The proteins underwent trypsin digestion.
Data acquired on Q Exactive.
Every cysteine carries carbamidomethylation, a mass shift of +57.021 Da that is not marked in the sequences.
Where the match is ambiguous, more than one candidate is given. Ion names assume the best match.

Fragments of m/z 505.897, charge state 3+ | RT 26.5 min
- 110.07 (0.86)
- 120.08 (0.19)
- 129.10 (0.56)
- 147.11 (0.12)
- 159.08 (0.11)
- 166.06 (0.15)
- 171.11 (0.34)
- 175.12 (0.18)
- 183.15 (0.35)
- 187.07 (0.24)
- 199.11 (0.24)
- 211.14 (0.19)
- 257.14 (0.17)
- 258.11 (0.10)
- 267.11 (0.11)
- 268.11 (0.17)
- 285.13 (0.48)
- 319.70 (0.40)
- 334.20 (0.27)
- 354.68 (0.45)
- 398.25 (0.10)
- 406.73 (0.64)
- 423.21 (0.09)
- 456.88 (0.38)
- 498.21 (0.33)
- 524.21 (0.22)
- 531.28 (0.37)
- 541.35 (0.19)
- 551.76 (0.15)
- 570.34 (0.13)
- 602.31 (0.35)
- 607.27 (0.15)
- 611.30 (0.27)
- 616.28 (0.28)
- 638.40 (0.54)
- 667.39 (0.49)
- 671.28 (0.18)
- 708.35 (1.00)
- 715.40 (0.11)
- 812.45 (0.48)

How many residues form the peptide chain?
Its length is 12 residues.

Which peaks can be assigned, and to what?
imm(H) = 110.07, imm(F) = 120.08, y1 = 175.12, a2 = 257.14, internal-EGA = 258.11, b2 = 285.13, y5++ = 354.68, y6++ = 423.21, y11+++ = 456.88, y3 = 498.21, y9++ = 551.76, y10-H2O++ = 607.27, y4 = 611.30, y10++ = 616.28, b6 = 671.28, y5 = 708.35

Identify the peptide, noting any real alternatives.
* FHEGAEHPLYCR (firm)